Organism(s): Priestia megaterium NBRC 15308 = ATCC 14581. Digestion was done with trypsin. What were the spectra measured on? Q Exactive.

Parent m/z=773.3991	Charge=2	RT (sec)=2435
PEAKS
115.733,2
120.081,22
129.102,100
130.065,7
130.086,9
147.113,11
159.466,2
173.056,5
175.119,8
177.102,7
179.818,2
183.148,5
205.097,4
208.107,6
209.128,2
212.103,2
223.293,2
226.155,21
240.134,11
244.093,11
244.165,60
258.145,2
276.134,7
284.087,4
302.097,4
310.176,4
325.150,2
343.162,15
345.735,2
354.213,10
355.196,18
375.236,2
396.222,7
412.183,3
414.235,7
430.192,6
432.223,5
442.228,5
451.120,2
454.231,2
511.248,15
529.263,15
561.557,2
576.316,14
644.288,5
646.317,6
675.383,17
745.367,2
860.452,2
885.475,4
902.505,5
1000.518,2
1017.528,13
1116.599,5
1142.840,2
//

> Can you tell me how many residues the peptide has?
Residues: 14.

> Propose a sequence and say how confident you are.
DGEKVDQVVGFQPK
Chance of being right: 99%
Close rivals: nothing close

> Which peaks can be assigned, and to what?
mz,ion
147.113,y(1) +K
244.165,y(2) +P
576.316,y(5) +GFQ
675.383,y(6) +V
902.505,y(8) +QV
1017.528,y(9) +D
1116.599,y(10) +V
173.056,b(2) +DG
302.097,b(3) +E
430.192,b(4) +K
529.263,b(5) +V
644.288,b(6) +D
129.102,y(1)-H2O
130.086,y(1)-NH3
226.155,y(2)-H2O
354.213,y(3)-H2O
355.196,y(3)-NH3
885.475,y(8)-NH3
1000.518,y(9)-NH3
284.087,b(3)-H2O
412.183,b(4)-H2O
511.248,b(5)-H2O
177.102,internal-GF-CO
205.097,internal-GF
240.134,internal-EK-H2O
244.093,internal-DQ
258.145,internal-EK
276.134,internal-FQ
343.162,internal-VDQ
414.235,internal-GEKV
432.223,internal-VGFQ
442.228,internal-VDQV
120.081,Imm-F

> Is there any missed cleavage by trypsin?
No cut occurred after K4, so the count is 1.

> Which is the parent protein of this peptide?
Thioredoxin (trxA, A0A0B6AGM2), residues 80 to 93.

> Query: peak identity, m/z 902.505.
m/z 902.505 is y(8): the last 8 residues (QVVGFQPK), charge 1+.

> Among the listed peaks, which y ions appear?
y1, y2, y5, y6, y8, y9 and y10.